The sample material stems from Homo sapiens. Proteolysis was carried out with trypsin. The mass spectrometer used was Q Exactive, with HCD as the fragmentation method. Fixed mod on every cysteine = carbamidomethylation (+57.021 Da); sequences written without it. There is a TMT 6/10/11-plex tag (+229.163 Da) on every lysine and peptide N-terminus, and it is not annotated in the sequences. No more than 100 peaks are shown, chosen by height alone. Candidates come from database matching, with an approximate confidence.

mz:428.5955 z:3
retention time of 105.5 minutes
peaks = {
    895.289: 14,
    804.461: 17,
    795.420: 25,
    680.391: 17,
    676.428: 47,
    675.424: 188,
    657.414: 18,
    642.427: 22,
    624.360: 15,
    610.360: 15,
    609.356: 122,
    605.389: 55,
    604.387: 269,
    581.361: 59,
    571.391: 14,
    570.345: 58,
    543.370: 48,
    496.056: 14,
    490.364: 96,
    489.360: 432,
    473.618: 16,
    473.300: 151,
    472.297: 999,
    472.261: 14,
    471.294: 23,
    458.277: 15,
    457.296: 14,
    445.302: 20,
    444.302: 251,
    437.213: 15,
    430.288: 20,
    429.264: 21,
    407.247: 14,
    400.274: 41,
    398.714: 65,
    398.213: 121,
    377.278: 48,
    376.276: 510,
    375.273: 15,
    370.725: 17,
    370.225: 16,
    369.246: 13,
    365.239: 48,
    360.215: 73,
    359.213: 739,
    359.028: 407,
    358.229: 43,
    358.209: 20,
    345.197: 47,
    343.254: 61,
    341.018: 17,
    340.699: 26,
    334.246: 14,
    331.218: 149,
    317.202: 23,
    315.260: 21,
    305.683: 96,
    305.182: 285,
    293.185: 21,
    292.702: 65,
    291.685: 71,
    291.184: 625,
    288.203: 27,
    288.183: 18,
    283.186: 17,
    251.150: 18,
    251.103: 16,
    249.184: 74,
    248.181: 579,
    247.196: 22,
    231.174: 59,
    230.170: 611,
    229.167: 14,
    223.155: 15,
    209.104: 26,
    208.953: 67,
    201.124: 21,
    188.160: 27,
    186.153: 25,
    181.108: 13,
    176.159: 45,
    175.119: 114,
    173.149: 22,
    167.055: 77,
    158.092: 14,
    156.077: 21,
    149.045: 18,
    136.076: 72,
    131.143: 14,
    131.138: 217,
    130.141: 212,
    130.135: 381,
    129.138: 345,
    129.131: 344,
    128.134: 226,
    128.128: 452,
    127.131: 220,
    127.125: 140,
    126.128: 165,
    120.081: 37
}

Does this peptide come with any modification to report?
No, there is none to report.

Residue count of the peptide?
7 amino acid residues.

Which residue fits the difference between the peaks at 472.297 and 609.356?
Measured gap 137.059 versus residue mass 137.059: a match to histidine (H).

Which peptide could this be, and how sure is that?
ELHADLK (prob. 98%)

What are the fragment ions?
472.297 b2; 359.213 b1; 230.170 whole tag; 376.276 y1; 128.128 tag reporter; 489.360 y2; 130.135 tag reporter; 129.138 tag reporter; 129.131 tag reporter; 305.182 b3(2+); 604.387 y3; 444.302 a2; 128.134 tag reporter; 127.131 tag reporter; 131.138 tag reporter; 130.141 tag reporter; 675.424 y4; 126.128 tag reporter; 473.300 b2 isotope; 331.218 a1; 127.125 tag reporter; 609.356 b3; 398.213 b5(2+); 490.364 y2 isotope; 305.683 b3(2+) isotope; 360.215 b1 isotope; 398.714 b5(2+) isotope; 231.174 whole tag isotope; 581.361 a3; 605.389 y3 isotope; 377.278 y1 isotope; 676.428 y4 isotope; 340.699 b4(2+); 209.104 HA internal; 795.420 b5; 445.302 a2 isotope; 657.414 y4-H2O; 251.150 LH internal; 680.391 b4; 223.155 LH-CO internal; 437.213 LHAD internal; 610.360 b3 isotope; 131.143 tag reporter; 181.108 HA-CO internal

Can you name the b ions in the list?
b1, b2, b3, b4 and b5.

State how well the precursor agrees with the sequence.
The theoretical m/z is 428.5956, which gives an error of -0.3 ppm.